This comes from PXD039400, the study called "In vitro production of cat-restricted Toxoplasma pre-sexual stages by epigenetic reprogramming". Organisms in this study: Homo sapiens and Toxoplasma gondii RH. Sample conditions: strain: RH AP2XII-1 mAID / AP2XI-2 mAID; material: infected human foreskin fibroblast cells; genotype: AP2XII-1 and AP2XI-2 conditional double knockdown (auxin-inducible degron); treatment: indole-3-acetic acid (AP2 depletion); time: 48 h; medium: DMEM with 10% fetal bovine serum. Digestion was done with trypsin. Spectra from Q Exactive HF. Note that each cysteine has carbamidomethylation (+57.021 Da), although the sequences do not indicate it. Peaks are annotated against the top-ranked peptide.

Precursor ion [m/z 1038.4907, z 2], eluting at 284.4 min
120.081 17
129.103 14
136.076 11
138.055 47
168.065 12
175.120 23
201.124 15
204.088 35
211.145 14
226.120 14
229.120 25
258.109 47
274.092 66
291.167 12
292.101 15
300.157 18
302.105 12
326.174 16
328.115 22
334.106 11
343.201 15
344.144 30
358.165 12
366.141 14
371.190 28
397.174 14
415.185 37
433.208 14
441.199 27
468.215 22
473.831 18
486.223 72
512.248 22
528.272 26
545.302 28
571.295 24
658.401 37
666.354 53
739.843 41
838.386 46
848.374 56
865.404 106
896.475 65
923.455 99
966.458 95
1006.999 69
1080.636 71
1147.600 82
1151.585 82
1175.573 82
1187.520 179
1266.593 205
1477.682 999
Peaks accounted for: 291.167 y3; 865.404 y7; 966.458 y8; 1477.682 y13; 258.109 b3; 371.190 b4; 486.223 b5; 129.103 y1-H2O; 848.374 y7-NH3; 468.215 b5-H2O; 201.124 DL-CO internal; 211.145 LP internal; 229.120 DL internal; 300.157 ADL internal; 326.174 DLP internal; 328.115 PDD internal; 344.144 DLD internal; 415.185 ADLD internal; 433.208 TW[+31.9898]L internal; 441.199 DLPD internal
ID: AADLDLPDDLATW[+31.9898]LQDSGK
Confidence: 35%
Other candidates: something else, probability 65%
Measured neutral mass: 2074.967 Da